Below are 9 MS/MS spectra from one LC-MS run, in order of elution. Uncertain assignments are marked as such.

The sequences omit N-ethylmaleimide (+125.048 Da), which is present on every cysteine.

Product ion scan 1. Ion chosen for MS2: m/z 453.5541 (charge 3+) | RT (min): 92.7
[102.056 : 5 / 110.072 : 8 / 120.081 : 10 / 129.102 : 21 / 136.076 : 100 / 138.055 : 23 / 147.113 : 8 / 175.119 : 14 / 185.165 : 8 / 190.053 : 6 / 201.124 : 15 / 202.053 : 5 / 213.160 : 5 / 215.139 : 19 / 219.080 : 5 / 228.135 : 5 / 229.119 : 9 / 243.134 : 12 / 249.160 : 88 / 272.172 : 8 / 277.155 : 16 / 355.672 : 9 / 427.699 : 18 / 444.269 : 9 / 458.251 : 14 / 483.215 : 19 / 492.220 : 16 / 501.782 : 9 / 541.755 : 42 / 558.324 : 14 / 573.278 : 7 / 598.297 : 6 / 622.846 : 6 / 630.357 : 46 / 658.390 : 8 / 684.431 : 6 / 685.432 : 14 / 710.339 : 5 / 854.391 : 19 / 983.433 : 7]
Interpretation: YIVEGSHDWPR [99%]
Bond coverage: 9 of 10 | Source protein: Putative ATP-dependent RNA helicase DHX57 (Dmel\CG1582, Q9VZ55) | Position in protein: 741-751
Peak labels: Imm-Y 136.08, a2 249.16, y9 2+ 541.76, y7 854.39, y8-H2O 2+ 483.22, y7 2+ 427.70, y8 2+ 492.22, b2 277.16, int. VE-CO 201.12, y3 458.25, y1 175.12, y5 2+ 355.67, int. VE 229.12, Imm-H 110.07, int. IV-CO 185.17, y2 272.17, y4 573.28, y8 983.43, y10 2+ 598.30, Imm-E 102.06, y5 710.34, int. IV 213.16

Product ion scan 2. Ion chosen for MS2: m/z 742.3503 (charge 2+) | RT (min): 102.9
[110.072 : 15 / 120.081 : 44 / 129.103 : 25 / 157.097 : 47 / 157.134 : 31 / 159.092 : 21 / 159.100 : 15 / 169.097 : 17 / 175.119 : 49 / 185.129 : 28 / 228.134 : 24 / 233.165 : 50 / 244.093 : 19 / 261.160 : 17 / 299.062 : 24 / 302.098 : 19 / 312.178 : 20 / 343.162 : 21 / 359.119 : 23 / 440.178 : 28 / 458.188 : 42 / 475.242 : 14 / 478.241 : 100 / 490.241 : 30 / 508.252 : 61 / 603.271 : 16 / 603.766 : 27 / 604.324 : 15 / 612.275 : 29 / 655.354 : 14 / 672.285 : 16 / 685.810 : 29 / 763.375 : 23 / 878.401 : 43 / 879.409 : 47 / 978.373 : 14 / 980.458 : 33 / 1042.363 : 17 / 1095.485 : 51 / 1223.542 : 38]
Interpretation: IFQDTFQEYHR [99%]
Bond coverage: 8 of 10 | Source protein: Muscle-specific protein 300 kDa (Msp300, M9MRD1) | Position in protein: 11067-11077
Peak labels: y8 1095.49, a2 233.17, y1 175.12, y6 879.41, Imm-F 120.08, y9 1223.54, y7 980.46, y10 2+ 685.81, y9 2+ 612.28, y9-NH3 2+ 603.77, y2 312.18, int. QD 244.09, b2 261.16, y9-H2O 2+ 603.27, Imm-H 110.07, y3 475.24

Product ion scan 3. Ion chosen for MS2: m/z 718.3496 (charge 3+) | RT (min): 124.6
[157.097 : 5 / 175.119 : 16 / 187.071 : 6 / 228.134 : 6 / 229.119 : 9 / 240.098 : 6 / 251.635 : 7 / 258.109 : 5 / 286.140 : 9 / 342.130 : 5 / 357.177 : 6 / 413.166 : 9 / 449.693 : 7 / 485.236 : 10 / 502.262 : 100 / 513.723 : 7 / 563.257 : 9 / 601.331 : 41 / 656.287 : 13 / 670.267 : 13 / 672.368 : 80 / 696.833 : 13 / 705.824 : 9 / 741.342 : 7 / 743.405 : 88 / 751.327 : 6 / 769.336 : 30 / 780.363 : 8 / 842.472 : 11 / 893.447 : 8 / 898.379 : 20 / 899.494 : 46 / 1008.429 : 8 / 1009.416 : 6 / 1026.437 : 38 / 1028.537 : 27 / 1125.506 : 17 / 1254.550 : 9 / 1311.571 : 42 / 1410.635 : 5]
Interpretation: [Gln->pyro-Glu]-QGKDEEVEQVEGVAAVPTER [99%]
Bond coverage: 12 of 19 | Source protein: Leucine-rich PPR motif-containing protein, mitochondrial (bsf, Q9VJ86) | Position in protein: 549-568
Peak labels: y4 502.26, y7 743.41, y6 672.37, y9 899.49, b12 1311.57, y5 601.33, b9 1026.44, b7 769.34, y10 1028.54, b8 898.38, b10 1125.51, y1 175.12, b12 2+ 656.29, b6 670.27, y8 842.47, y4-NH3 485.24, b11 1254.55, b10 2+ 563.26, b13 2+ 705.82, int. EV 229.12, int. VEG 286.14, b9-H2O 1008.43, y4 2+ 251.64, b8 2+ 449.69, b9 2+ 513.72, b14 2+ 741.34, int. QV 228.13, b7-H2O 751.33, b9-NH3 1009.42, int. VEQ 357.18, int. EQ-H2O 240.10, int. EG 187.07, int. GV 157.10, int. EQ 258.11, b13 1410.64

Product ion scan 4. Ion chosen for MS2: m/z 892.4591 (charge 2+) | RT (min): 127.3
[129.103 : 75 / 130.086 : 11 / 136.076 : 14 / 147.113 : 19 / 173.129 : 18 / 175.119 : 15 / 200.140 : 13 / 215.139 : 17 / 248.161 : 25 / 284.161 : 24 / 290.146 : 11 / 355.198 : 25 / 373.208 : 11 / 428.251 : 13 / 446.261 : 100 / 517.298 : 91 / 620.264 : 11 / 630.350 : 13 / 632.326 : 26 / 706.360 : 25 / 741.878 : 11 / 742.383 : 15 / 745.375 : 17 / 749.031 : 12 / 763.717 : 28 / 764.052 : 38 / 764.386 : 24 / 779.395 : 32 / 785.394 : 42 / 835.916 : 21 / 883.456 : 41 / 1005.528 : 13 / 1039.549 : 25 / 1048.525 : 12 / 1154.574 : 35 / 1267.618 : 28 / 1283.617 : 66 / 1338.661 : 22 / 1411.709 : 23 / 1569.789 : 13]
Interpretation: LTSAKEDFLFDAPTTK [99%]
Bond coverage: 13 of 15
Peak labels: y4 446.26, y5 517.30, y1-H2O 129.10, y11 1283.62, y14 2+ 785.39, p-H2O 2+ 883.46, y10 1154.57, y7 779.40, b11 1267.62, y6 632.33, y12 2+ 706.36, y2 248.16, y9 1039.55, b4-H2O 355.20, b3-H2O 284.16, y12 1411.71, b12 1338.66, y15 2+ 835.92, y1 147.11, b7 745.38, b2 215.14, y13 2+ M+1 742.38, y14 1569.79, int. AK 200.14, b9 1005.53, b6 630.35, y4-H2O 428.25, y1-NH3 130.09, b4 373.21, y13 2+ 741.88

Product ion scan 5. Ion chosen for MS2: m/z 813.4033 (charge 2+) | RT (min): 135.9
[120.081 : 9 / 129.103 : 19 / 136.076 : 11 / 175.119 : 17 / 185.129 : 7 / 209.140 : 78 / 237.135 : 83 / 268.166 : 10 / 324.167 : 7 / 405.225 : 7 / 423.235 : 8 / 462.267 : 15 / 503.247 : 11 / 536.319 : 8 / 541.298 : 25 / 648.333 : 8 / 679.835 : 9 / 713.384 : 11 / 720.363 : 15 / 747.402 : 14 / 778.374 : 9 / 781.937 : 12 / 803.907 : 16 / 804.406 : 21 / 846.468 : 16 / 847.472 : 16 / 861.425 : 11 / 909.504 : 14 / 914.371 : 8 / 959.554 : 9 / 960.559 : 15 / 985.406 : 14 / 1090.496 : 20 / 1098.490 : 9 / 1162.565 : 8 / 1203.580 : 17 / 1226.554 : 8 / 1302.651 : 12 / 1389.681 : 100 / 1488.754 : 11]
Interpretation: HVSVINDAYYFAAR [99%]
Bond coverage: 8 of 13
Peak labels: y12 1389.68, b2 237.14, a2 209.14, p-H2O 2+ 804.41, y9 1090.50, y1 175.12, y10 1203.58, y11 1302.65, y7 861.43, y13 1488.75, Imm-Y 136.08, Imm-F 120.08, b10 1162.57, b5 536.32, b4 423.24, b4-H2O 405.23, b3 324.17

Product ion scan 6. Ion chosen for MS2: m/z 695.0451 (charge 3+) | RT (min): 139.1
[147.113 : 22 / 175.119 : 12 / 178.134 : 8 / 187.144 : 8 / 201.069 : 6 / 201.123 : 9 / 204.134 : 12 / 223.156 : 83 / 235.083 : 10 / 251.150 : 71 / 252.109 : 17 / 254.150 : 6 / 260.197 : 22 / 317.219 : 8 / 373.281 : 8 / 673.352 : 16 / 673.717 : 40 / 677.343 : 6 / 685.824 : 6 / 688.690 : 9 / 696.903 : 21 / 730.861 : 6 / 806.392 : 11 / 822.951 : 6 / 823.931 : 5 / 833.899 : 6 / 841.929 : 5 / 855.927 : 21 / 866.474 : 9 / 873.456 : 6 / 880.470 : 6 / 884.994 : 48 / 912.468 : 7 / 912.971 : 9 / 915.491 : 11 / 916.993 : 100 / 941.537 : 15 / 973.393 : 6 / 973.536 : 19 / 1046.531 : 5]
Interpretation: HITSPNTIVREESM[Oxidation]VLLK [90%]
Bond coverage: 8 of 17 | Source protein: Transcription-associated protein 1 (Nipped-A, Q8I8U7) | Position in protein: 1198-1215
Peak labels: y16 2+ 916.99, a2 223.16, b2 251.15, y16-CH4SO 2+ 884.99, p-CH4SO 3+ 673.72, y1 147.11, y2 260.20, b15 2+ 855.93, y17 2+ 973.54, y17-CH4SO 2+ 941.54, b14 2+ 806.39, b16 2+ M+1 912.97, y15 2+ 866.47, y3 373.28, y3 2+ 187.14, b16 2+ 912.47, y14 2+ 822.95

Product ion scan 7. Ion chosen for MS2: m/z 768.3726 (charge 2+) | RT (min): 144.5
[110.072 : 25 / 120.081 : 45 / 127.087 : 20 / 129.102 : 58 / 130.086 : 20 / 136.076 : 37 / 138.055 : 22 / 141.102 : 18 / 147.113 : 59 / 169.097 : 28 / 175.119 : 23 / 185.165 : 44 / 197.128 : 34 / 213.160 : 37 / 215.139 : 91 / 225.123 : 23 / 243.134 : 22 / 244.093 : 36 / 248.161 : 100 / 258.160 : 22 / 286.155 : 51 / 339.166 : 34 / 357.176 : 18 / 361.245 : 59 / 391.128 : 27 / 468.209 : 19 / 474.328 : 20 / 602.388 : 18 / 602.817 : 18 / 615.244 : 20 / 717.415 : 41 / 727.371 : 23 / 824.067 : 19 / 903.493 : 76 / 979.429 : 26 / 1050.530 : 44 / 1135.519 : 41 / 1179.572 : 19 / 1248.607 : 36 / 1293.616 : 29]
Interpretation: EINEM[Oxidation]WDQIITK [99%]
Bond coverage: 10 of 11 | Source protein: Spectrin alpha chain (alpha-Spec, P13395) | Position in protein: 1264-1275
Peak labels: y2 248.16, a2 215.14, y7 903.49, y1 147.11, y3 361.25, y1-H2O 129.10, y8 1050.53, y6 717.42, int. NE 244.09, b3-H2O 339.17, y10 1293.62, int. NEM[Oxidation] 391.13, b2-H2O 225.12, b2 243.13, b5-H2O 615.24, y1-NH3 130.09, y4 474.33, y9 1179.57, b4-H2O 468.21, y5 602.39, b3 357.18

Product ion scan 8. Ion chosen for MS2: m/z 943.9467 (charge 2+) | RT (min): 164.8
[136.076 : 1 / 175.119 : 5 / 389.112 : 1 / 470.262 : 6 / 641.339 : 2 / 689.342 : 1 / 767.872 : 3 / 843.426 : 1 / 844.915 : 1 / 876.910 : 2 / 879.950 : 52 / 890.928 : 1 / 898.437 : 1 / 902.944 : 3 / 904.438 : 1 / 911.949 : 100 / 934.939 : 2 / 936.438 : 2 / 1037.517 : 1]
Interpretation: [Gln->pyro-Glu]-QM[Oxidation]LM[Oxidation]SGGIDRYFQVAR [60%] or something else [40%]
Peak labels: p-CH4SO 2+ 911.95, y1 175.12, p-H2O 2+ 934.94, y11 2+ 641.34, Imm-Y 136.08, y8-NH3 1037.52

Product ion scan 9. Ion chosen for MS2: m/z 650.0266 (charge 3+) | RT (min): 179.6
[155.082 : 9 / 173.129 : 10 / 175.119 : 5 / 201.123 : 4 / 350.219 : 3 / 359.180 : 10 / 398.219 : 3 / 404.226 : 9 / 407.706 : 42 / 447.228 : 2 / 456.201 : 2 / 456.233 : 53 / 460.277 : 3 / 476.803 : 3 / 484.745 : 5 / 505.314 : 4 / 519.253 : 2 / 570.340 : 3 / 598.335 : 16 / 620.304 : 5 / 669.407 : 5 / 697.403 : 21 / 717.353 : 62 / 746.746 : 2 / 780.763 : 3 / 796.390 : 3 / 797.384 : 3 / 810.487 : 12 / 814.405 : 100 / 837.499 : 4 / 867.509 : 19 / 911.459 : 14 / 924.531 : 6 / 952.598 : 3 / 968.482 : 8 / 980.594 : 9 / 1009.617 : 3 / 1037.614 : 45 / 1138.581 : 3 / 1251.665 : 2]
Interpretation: SLFLHVIGLGPPPTDTQR [99%]
Bond coverage: 13 of 17
Peak labels: y7 814.41, y6 717.35, y8 2+ 456.23, b10 1037.61, y7 2+ 407.71, b6 697.40, b8 867.51, b5 598.34, y8 911.46, b7 810.49, y6 2+ 359.18, a2 173.13, int. GP 155.08, y3 404.23, b9 980.59, y9 968.48, y5 620.30, y9 2+ 484.75, a6 669.41, y1 175.12, b2 201.12, y11 1138.58, int. FLH 398.22, a10 1009.62, int. LHV 350.22, y7-H2O 796.39, a9 952.60, a5 570.34, y7-NH3 797.38, y4 519.25, y8-H2O 2+ 447.23, y12 1251.67

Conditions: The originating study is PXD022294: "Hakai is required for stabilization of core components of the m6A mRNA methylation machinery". organism=Drosophila melanogaster. Recorded for this sample: strain: S2R+; material: cells; genotype: control knockdown (lacZ dsRNA). Digestion enzyme: trypsin. The spectra come from Q Exactive Plus, and fragmentation was by HCD.